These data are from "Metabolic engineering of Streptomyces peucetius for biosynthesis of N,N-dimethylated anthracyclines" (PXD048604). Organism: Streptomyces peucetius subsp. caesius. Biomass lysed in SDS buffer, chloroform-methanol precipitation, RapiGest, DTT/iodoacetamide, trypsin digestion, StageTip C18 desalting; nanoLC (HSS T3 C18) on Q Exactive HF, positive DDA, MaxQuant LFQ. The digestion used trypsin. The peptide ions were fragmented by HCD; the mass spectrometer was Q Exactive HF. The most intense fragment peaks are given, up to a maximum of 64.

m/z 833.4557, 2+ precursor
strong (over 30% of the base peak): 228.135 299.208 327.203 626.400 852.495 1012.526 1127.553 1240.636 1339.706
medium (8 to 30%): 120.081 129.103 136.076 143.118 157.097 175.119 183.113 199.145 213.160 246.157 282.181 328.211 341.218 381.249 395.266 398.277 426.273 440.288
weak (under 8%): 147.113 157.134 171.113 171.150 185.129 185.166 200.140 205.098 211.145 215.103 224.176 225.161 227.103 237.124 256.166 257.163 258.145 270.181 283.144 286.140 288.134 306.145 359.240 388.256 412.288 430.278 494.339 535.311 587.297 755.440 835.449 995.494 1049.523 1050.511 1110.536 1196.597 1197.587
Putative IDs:
- VGAVVLDC(cam)PEPVALAR - very strong, 99%
Calculated mass: 1664.8920 Da; Explained intensity: 79%; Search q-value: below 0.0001; Observed mass: 1664.897 Da; Order taken from the database: V1-G2, P11-V12
Matched peaks:
228.135  b3
327.203  b4
852.495  y8
1012.526  y9
1240.636  y11
1127.553  y10
299.208  a4
1339.706  y12
626.400  y6
157.097  b2
175.119  y1
129.103  a2
381.249  internal PVAL
426.273  b5
143.118  internal AV-CO
398.277  a5
246.157  y2
199.145  internal VV
213.160  internal VL
185.166  internal VL-CO
171.150  internal VV-CO
270.181  internal AVV
359.240  y3
256.166  internal ALA
430.278  y4
171.113  internal AV
200.140  a3
995.494  y9-NH3
227.103  internal PE
1110.536  y10-NH3
157.134  internal AL-CO
755.440  y7
185.129  internal AL